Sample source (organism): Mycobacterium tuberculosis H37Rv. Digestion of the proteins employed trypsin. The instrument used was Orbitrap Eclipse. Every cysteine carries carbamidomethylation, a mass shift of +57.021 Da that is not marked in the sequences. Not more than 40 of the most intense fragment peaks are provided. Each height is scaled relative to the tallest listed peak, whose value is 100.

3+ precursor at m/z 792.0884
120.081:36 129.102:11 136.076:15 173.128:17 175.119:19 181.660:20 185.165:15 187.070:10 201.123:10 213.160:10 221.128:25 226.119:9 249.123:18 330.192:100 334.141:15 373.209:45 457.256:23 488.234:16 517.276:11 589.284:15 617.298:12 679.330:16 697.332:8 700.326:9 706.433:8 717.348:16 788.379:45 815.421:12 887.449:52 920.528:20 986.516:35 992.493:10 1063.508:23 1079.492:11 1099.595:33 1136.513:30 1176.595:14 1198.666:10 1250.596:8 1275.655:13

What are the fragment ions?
[(373.209, "y3"), (488.234, "y4"), (589.284, "y5"), (717.348, "y6"), (788.379, "y7"), (887.449, "y8"), (986.516, "y9"), (1099.595, "y10"), (1198.666, "y11"), (249.123, "b2"), (1063.508, "b10"), (1176.595, "b11"), (1275.655, "b12"), (129.102, "y1-H2O"), (617.298, "b6-NH3"), (221.128, "a2"), (185.165, "internal LV-CO"), (213.160, "internal LV"), (120.081, "imm(F)")]

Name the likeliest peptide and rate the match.
TFITNGINSDLVIVVAQTDPEK
Probability: 99%

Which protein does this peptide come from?
Probable acyl-CoA dehydrogenase FadE20 (fadE20, O33229), residues 162 to 183.

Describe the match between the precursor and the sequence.
The mass error is +0.3 ppm, as the calculated m/z is 792.0882.

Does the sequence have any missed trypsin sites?
No missed cleavages.

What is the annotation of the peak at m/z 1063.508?
At m/z 1063.508 the ion is b10, which denotes the first 10 residues (TFITNGINSD), charge 1+.